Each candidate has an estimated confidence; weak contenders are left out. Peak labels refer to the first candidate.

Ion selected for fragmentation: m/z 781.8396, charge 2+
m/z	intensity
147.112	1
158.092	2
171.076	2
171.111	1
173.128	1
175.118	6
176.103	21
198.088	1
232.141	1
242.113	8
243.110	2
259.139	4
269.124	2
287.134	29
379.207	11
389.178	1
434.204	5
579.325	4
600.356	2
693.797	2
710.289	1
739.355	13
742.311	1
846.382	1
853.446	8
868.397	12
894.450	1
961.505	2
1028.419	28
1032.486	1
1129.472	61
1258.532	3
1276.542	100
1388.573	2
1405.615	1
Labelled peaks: [(158.092, "y1-NH3"), (171.111, "IG internal"), (175.118, "y1"), (259.139, "a2"), (269.124, "b2-H2O"), (287.134, "b2"), (379.207, "y3"), (434.204, "b3"), (579.325, "y5"), (693.797, "y11-H2O++"), (739.355, "y6"), (868.397, "y7"), (1028.419, "y8"), (1129.472, "y9"), (1258.532, "y10-H2O"), (1276.542, "y10")]
Leading candidate: [+57.0215]-TQFTC[+57.0215]EC[+57.0215]SIGFR (confidence 55%)

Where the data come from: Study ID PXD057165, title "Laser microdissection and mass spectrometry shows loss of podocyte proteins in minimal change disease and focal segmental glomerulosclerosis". Biological source: Homo sapiens. Experimental condition: material: kidney glomeruli (laser-microdissected, FFPE biopsy); clinical group: control (time zero kidney transplant). Digestion of the proteins employed trypsin. Source instrument: Q Exactive.